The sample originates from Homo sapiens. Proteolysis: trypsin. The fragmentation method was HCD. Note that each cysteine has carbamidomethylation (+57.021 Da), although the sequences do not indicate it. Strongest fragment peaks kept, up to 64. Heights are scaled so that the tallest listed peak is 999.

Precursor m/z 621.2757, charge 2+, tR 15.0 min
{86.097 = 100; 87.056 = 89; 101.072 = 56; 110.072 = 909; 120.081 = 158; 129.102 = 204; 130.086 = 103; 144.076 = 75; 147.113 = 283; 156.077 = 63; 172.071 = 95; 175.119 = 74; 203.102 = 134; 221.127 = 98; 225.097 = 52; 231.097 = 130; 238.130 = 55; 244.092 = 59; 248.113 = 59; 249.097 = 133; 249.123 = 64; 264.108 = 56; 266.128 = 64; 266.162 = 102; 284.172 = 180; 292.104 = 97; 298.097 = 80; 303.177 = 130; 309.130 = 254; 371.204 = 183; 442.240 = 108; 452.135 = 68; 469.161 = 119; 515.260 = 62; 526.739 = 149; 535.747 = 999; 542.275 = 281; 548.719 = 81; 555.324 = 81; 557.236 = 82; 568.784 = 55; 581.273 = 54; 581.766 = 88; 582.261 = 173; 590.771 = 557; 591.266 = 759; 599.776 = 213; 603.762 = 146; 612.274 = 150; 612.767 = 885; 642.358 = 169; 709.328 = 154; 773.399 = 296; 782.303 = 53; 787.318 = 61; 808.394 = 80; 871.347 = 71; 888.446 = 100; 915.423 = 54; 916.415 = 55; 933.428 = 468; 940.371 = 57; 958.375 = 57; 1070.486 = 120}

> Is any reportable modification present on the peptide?
Yes, the peptide bears carbamylation on the N-terminus.

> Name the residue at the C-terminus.
That is lysine (K).

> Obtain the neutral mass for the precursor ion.
A neutral mass of 1240.537 Da follows from (m/z − 1.00728) × 2.

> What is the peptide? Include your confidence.
* (+43.01)-QHCMSLASHK (prob. 90%)

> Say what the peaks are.
imm L/I 86.10, imm Q 101.07, imm H 110.07, y1-H2O 129.10, y1-NH3 130.09, a1 144.08, y1 147.11, b1 172.07, internal-SH 225.10, y2-H2O 266.16, y2 284.17, b2-NH3 292.10, internal-HC 298.10, b2 309.13, y3 371.20, y4 442.24, b3-NH3 452.14, b3 469.16, y9-H2O(2+) 526.74, y9(2+) 535.75, y5 555.32, prec-H2O(2+) 612.27, prec-NH3(2+) 612.77, y6 642.36, y7 773.40, b6-H2O 782.30, b7 871.35, y8-H2O 915.42, y8 933.43, b8-H2O 940.37, y9 1070.49

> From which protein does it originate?
E3 SUMO-protein ligase ZNF451 (ZNF451, Q9Y4E5), residues 623 to 632.

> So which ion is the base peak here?
mz=535.747; ion=y9(2+); description=the last 9 residues (HCMSLASHK), charge 2+

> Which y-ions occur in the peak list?
y1, y2, y3, y4, y5, y6, y7, y8 and y9.

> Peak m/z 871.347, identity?
That's b7 at m/z 871.347, in other words the first 7 residues (QHCMSLA), charge 1+.